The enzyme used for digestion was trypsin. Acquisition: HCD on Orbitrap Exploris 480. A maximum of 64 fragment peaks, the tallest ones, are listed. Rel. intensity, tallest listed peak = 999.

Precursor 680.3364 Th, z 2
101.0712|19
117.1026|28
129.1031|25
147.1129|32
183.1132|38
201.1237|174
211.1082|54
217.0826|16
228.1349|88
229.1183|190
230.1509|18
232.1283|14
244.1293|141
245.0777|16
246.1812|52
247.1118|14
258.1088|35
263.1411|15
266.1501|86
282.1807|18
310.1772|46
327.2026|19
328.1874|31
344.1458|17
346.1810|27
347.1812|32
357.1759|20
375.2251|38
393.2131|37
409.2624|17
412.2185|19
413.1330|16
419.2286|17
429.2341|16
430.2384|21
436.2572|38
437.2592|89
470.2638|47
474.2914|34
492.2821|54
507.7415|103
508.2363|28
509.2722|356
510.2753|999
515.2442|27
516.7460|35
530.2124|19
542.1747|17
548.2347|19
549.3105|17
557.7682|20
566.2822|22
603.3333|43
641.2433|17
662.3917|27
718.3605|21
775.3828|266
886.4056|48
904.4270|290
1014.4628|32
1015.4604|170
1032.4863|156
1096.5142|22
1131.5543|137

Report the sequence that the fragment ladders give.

Taking the precursor at m/z 680.3364 with its charge of 2+, we get a neutral mass of 1358.658 Da.

y-ion series, C-terminus onward, starting at 19.018 (water plus a proton):
y1 147.1129: +128.0951 = K
y2 246.1812: +99.0683 = V
y3 375.2251: +129.0439 = E
y4 474.2914: +99.0663 = V
y5 603.3333: +129.0419 = E
y6 718.3605: +115.0272 = D
y7 775.3828: +57.0223 = G
y8 904.4270: +129.0442 = E
y9 1032.4863: +128.0593 = Q
y10 1131.5543: +99.0680 = V
Whole peptide (MH+) minus the last y ion: 228.11 = a gap (could be D + L/I, or E + V, or M + P, in either order)

The b ions, taken from the N-terminus, build up from a proton (1.007):
b2 229.1183: +228.1110 = a gap (could be D + L/I, or E + V, or M + P, in either order)
b3 328.1874: +99.0691 = V

These singly charged ions give only part of the sequence: [228.1110]VQEGDEVEVK.

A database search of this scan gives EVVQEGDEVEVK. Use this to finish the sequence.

228.1110 Da is EV, whose residues add up to 228.111.
Total: 1358.657 Da calculated, 1358.658 Da from the precursor.

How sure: 99%
Annotation: 101.07 is Q immonium, 129.10 is y1-H2O, 147.11 is y1, 201.12 is a2, 211.11 is b2-H2O, 217.08 is int. DE-CO, 228.13 is int. VQ, 229.12 is b2, 245.08 is int. DE, 246.18 is y2, 258.11 is int. QE, 310.18 is b3-H2O, 327.20 is int. VVQ, 328.19 is b3, 344.15 is int. DEV, 357.18 is int. VQE, 375.23 is y3, 474.29 is y4, 507.74 is y9-H2O++, 508.24 is y9-NH3++, 516.75 is y9++, 557.77 is y10-NH3++, 566.28 is y10++, 603.33 is y5, 718.36 is y6, 775.38 is y7, 904.43 is y8, 1015.46 is y9-NH3, 1032.49 is y9, 1131.55 is y10